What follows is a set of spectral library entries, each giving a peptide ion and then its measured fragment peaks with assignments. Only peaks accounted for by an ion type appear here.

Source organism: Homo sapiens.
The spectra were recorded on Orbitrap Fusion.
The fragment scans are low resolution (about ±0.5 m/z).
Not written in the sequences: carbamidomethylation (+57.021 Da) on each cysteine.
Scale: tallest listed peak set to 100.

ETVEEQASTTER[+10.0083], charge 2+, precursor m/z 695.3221
BEGIN PEAKS
(185.11 | 40) y1;
(203.10 | 16) a2;
(231.05 | 29) b2;
(312.06 | 39) b3-H2O;
(314.12 | 10) y2;
(330.18 | 7) b3;
(415.22 | 12) y3;
(441.13 | 11) b4-H2O;
(516.26 | 22) y4;
(570.29 | 7) b5-H2O;
(585.31 | 8) y5-H2O;
(603.27 | 68) y5;
(604.22 | 12) y5 isotope;
(674.29 | 79) y6;
(675.31 | 23) y6 isotope;
(785.32 | 20) y7-NH3;
(786.36 | 7) y7-NH3 isotope;
(802.37 | 92) y7;
(803.28 | 27) y7 isotope;
(913.41 | 18) y8-H2O;
(931.38 | 91) y8;
(932.36 | 30) y8 isotope;
(1042.44 | 21) y9-H2O;
(1060.42 | 100) y9;
(1061.40 | 59) y9 isotope;
(1159.44 | 28) y10;
(1160.48 | 21) y10 isotope
END PEAKS
Confidence: 0.99

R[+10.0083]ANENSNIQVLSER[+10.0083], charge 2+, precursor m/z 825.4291
BEGIN PEAKS
(167.07 | 7) y1-H2O;
(185.10 | 19) y1;
(383.15 | 4) y3-H2O;
(455.21 | 9) b8²⁺;
(481.16 | 4) b4;
(514.28 | 5) y4;
(796.40 | 6) b7;
(816.57 | 100) precursor-H2O²⁺;
(891.44 | 4) b8-H2O;
(1019.53 | 6) b9-H2O;
(1037.39 | 8) b9;
(1055.49 | 5) y9;
(1136.50 | 7) b10;
(1137.47 | 5) b10 isotope;
(1169.43 | 8) y10;
(1483.62 | 7) y13
END PEAKS
Confidence: 0.99

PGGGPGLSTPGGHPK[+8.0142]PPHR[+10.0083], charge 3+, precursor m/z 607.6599
BEGIN PEAKS
(155.02 | 31) b2;
(167.15 | 10) y1-H2O;
(185.14 | 56) y1;
(212.15 | 29) b3;
(269.04 | 27) b4;
(498.28 | 24) y4-H2O;
(508.30 | 17) a7;
(516.32 | 80) y4;
(517.36 | 21) y4 isotope;
(518.30 | 23) b7-H2O or y15³⁺;
(549.46 | 62) y10²⁺;
(643.39 | 29) y12²⁺;
(652.43 | 14) y5;
(700.02 | 12) y13²⁺;
(728.56 | 23) y14²⁺;
(749.45 | 100) y6;
(776.99 | 37) y15²⁺;
(862.62 | 36) y18²⁺;
(1097.57 | 41) y10;
(1098.52 | 20) y10 isotope;
(1285.65 | 12) y12
END PEAKS
Confidence: 0.99

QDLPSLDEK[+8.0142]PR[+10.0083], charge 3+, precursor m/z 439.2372
BEGIN PEAKS
(167.09 | 20) y1-H2O;
(185.14 | 77) y1;
(226.11 | 32) b2-H2O;
(244.09 | 17) b2;
(282.16 | 85) y2;
(331.72 | 17) y5²⁺;
(339.16 | 41) b3-H2O;
(388.36 | 19) y6²⁺;
(418.32 | 46) y3;
(431.72 | 28) y7²⁺;
(480.45 | 66) y8²⁺;
(523.27 | 20) b5-H2O;
(529.33 | 17) y4-H2O;
(547.35 | 75) y4;
(548.35 | 11) y4 isotope;
(662.35 | 100) y5;
(663.37 | 26) y5 isotope;
(775.47 | 46) y6;
(776.43 | 18) y6 isotope;
(844.52 | 12) y7-H2O;
(862.52 | 87) y7;
(863.51 | 31) y7 isotope;
(959.55 | 13) y8
END PEAKS
Confidence: 0.99